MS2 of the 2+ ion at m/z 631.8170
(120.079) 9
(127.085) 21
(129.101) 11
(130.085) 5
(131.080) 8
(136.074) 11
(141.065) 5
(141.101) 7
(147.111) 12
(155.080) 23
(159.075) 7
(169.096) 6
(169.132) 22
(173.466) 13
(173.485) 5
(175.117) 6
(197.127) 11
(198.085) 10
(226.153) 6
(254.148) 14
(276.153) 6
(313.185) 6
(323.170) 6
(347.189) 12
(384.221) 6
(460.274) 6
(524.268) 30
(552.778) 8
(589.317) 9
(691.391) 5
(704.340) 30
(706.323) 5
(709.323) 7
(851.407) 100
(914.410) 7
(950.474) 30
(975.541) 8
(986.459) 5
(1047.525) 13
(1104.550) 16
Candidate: ASGPVFDELAEK, confident, 99%
PTMs: none
Elemental formula: C56H87N13O20
Calculated monoisotopic mass: 1261.6190 Da
Precursor mass error: +0.3 ppm
Matched intensity: 79%
Bond coverage: 10 of 11
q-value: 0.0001
Stretches of unproven order: A1-S2
Annotated peaks:
- 147.11: y1
- 276.15: y2
- 347.19: y3
- 460.27: y4
- 589.32: y5
- 704.34: y6
- 851.41: y7
- 950.47: y8
- 1047.53: y9
- 524.27: y9^2
- 1104.55: y10
- 552.78: y10^2
- 159.08: b2
- 129.10: y1-H2O
- 130.09: y1-NH3
- 141.07: b2-H2O
- 198.09: b3-H2O
- 131.08: a2
- 127.09: internal GP-CO
- 155.08: internal GP
- 169.13: internal PV-CO
- 197.13: internal PV
- 254.15: internal GPV
- 120.08: imm F

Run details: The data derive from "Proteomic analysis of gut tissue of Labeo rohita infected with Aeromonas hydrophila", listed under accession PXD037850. Species: Labeo rohita. Experimental condition: material: intestine tissue; treatment: vehicle (PBS injection); time: 48 hours post infection. Protein cleavage by trypsin. Instrument: Orbitrap Fusion; fragmentation: HCD.